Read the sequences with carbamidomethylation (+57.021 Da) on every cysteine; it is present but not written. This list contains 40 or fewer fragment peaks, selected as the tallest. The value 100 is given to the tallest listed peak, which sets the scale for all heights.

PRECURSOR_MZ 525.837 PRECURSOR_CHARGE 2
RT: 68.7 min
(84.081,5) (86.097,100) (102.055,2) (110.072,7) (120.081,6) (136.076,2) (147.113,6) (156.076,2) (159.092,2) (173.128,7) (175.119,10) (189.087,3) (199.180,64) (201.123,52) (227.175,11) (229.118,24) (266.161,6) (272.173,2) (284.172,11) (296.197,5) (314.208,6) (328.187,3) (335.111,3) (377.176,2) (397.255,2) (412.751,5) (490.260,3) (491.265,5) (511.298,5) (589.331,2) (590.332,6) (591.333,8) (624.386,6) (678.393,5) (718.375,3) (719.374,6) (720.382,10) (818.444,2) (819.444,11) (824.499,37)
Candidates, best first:
1. LISLLNLHK - 0.99
PTMs: none
Protein match: Zinc finger and BTB domain-containing protein 17 (ZBTB17, Q13105)
Residues whose order the peaks leave open: none
Labelled peaks: Imm-L/I (86.097) | a2 (199.180) | IS internal (201.123) | y7 (824.499) | b2 (227.175) | y2 (284.172) | Imm-H (110.072) | IS-CO internal (173.128) | b3 (314.208) | y2-H2O (266.161) | y1 (147.113) | y5 (624.386) | y4 (511.298) | Imm-K-NH3 (84.081) | b3-H2O (296.197) | y7++ (412.751) | y3 (397.255)

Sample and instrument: The sample was obtained from Homo sapiens. Digestion of the proteins employed trypsin. Fragmentation was done with HCD.